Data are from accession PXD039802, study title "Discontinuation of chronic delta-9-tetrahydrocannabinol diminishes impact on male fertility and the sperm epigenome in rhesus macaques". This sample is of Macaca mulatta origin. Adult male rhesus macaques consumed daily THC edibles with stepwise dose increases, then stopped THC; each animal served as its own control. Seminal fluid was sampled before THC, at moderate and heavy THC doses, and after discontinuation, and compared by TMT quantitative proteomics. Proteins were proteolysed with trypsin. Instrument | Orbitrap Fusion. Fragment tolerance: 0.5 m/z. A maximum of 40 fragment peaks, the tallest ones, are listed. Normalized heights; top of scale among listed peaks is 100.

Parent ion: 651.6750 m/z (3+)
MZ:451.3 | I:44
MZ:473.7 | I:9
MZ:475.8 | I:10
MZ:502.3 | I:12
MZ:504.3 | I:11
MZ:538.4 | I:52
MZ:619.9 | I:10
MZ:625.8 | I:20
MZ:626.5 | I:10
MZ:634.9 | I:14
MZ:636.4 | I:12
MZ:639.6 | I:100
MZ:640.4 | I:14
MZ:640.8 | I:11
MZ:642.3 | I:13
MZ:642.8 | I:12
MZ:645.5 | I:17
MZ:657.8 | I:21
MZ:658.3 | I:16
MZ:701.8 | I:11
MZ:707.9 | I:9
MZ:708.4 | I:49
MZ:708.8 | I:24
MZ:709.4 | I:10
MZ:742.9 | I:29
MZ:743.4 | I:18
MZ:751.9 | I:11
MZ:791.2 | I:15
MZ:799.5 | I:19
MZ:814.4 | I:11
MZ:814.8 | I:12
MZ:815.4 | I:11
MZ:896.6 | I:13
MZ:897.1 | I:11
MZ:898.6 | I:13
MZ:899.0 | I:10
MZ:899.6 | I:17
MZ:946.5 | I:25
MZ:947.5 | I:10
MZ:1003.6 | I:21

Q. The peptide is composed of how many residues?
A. 13 residues in total.

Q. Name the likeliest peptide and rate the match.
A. (+304.21)-GGGC(+57.02)YFGPDVTSK(+304.21) [0.99]

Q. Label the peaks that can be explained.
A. y1 451.3, b6 2+ 473.7, y6 2+ 475.8, b7 2+ 502.3, y7 2+ 504.3, y2 538.4, b4 636.4, y3 639.6, y3 isotope 640.4, b11 2+ 708.4, b12 2+ 751.9, b5 799.5, b6 946.5, b6 isotope 947.5, b7 1003.6

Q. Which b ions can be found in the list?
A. b4, b5, b6, b7, b11 and b12.

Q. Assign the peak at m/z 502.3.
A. The identity of the m/z 502.3 peak is b7 2+: the first 7 residues (GGGCYFG), charge 2+.

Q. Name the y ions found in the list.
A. y1, y2, y3, y6 and y7.

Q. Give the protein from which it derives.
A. Serine/threonine-protein phosphatase with EF-hands (PPEF1, F7C4V6), residues 377 to 389.